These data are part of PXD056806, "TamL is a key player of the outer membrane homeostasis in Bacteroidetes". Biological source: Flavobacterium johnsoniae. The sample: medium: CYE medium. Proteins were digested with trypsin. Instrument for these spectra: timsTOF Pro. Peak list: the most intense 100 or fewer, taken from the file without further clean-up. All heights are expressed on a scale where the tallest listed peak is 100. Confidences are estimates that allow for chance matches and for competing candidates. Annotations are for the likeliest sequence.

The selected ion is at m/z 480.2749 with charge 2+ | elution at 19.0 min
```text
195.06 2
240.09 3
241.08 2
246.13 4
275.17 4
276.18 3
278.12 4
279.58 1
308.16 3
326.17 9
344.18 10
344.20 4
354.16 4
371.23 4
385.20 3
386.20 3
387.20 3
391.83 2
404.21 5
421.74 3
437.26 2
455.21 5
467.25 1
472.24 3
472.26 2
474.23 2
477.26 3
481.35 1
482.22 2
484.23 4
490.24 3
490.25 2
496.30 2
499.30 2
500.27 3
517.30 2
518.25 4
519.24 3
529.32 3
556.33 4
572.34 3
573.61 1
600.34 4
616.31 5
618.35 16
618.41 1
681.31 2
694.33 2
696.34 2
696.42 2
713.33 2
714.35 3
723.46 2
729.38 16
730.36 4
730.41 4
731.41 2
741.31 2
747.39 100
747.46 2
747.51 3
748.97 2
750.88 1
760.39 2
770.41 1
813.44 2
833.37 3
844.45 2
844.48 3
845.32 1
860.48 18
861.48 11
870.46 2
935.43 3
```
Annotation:
y6	747.39
y7	860.48
y6-H2O	729.38
y5	618.35
y7 iso1	861.48
int(IET)	344.18
int(IET-H2O)	326.17
y3	404.21
y5-H2O	600.34
y2	275.17
b5	556.33
y6-NH3	730.36
y3-H2O	386.20
y4-NH3	500.27
int(TIEQ)	472.24
y7-H2O 2+	421.74
b7	813.44
y4	517.30
y4-H2O	499.30
First choice: VIETIEQK (firm)
Cleavages seen: 7 of 7
Neutral mass: 958.535 Da
Order not shown by the fragments: none